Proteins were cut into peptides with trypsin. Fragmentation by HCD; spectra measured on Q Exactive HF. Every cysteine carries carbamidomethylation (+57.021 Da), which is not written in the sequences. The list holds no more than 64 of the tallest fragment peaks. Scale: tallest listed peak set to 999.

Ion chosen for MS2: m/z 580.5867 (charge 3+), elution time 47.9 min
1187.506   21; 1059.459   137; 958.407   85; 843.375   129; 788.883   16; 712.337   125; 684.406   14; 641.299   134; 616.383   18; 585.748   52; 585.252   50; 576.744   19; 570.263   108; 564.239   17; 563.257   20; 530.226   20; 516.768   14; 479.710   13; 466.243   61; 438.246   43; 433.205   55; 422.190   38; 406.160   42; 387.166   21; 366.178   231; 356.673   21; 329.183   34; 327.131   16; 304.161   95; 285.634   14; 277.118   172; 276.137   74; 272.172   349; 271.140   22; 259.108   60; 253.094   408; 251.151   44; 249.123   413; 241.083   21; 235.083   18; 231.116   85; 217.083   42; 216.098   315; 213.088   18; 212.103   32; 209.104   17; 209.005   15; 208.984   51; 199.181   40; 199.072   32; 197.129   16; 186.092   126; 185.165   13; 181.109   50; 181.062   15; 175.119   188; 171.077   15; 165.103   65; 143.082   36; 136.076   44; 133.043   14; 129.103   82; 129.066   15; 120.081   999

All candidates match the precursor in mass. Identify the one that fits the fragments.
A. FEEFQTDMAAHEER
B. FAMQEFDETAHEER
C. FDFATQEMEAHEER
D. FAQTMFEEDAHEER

Candidate A: FEEFQTDMAAHEER.

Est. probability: 99%
Fragment matches: 175.119 is y1, 304.161 is y2, 433.205 is y3, 570.263 is y4, 285.634 is y4++, 641.299 is y5, 712.337 is y6, 356.673 is y6++, 843.375 is y7, 422.190 is y7++, 958.407 is y8, 479.710 is y8++, 1059.459 is y9, 530.226 is y9++, 1187.506 is y10, 277.118 is b2, 406.160 is b3, 585.252 is y10-H2O++, 585.748 is y10-NH3++, 259.108 is b2-H2O, 249.123 is a2, 143.082 is int(AA), 181.109 is int(AH-CO), 199.072 is int(TD-H2O), 209.104 is int(AH), 217.083 is int(TD), 276.137 is int(FQ), 120.081 is imm. F